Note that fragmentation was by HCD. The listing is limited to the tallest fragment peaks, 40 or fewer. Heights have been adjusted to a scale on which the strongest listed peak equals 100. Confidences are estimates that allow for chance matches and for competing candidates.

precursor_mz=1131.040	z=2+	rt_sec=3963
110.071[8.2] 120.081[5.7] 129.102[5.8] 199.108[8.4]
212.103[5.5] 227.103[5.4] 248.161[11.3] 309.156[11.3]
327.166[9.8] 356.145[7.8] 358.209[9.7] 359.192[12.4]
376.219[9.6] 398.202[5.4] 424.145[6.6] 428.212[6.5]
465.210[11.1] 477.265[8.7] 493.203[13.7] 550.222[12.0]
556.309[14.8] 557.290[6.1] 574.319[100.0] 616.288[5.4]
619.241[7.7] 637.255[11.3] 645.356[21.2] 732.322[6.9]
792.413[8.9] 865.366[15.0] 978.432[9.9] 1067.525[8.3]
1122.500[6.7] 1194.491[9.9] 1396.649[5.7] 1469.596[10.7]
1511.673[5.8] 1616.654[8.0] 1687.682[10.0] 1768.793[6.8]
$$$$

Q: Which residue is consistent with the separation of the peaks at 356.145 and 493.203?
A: Delta = 137.058; match: histidine (H) (residue mass 137.059).

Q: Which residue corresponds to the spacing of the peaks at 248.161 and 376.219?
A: It works out to 128.058, which fits glutamine (Q) (residue mass 128.059).

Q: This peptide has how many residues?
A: 20 residues.

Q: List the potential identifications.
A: PEEHGSIDLSEFQFAPTQTK 99%

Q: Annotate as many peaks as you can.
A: 248.161 [y2]; 376.219 [y3]; 477.265 [y4]; 574.319 [y5]; 645.356 [y6]; 227.103 [b2]; 356.145 [b3]; 493.203 [b4]; 550.222 [b5]; 637.255 [b6]; 865.366 [b8]; 129.102 [y1-H2O]; 358.209 [y3-H2O]; 359.192 [y3-NH3]; 556.309 [y5-H2O]; 557.290 [y5-NH3]; 619.241 [b6-H2O]; 199.108 [a2]; 465.210 [a4]; 309.156 [PTQ-H2O internal]; 327.166 [PTQ internal]; 398.202 [APTQ internal]; 428.212 [PTQT internal]; 110.071 [imm(H)]; 120.081 [imm(F)]